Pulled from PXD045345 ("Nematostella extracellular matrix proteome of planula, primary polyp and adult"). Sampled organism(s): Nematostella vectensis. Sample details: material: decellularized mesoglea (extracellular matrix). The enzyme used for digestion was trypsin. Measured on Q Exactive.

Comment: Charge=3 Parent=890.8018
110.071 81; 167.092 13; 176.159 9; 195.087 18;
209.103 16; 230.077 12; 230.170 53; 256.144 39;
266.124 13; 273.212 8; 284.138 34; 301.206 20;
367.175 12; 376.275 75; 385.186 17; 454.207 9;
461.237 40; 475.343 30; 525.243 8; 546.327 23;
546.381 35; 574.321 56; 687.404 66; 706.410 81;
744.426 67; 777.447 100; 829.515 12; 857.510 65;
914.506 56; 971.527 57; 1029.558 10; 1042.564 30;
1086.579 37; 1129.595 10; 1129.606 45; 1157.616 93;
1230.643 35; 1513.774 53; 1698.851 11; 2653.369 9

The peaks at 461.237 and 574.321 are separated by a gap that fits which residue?
Between the peaks lies a gap of 113.084, matching leucine or isoleucine (L/I), for which the residue mass is 113.084.

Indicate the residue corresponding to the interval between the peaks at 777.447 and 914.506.
Gap 137.059: histidine (H), residue mass 137.059.

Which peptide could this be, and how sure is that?
[+229.1629]-AC[+57.0215]IIGLDGGAPWTSAGHAC[+57.0215]AVK[+229.1629], almost certain

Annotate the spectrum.
376.275 y1 | 475.343 y2 | 546.381 y3 | 706.410 y4 | 777.447 y5 | 914.506 y6 | 971.527 y7 | 1042.564 y8 | 1129.595 y9 | 1230.643 y10 | 1513.774 y12 | 1698.851 y15 | 301.206 b1 | 461.237 b2 | 574.321 b3 | 687.404 b4 | 744.426 b5 | 857.510 b6 | 1029.558 b8 | 1086.579 b9 | 1157.616 b10 | 273.212 a1 | 546.327 a3 | 829.515 a6 | 167.092 internal GH-CO | 195.087 internal GH | 209.103 internal HA | 230.077 internal DGG | 256.144 internal PW-CO | 266.124 internal AGH | 284.138 internal PW | 367.175 internal PWT-H2O | 385.186 internal PWT | 110.071 imm(H) | 230.170 intact tag

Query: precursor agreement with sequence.
theoretical_mz=890.8014; error=+0.5 ppm.

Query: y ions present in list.
y1, y2, y3, y4, y5, y6, y7, y8, y9, y10, y12 and y15.

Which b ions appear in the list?
b1, b2, b3, b4, b5, b6, b8, b9 and b10.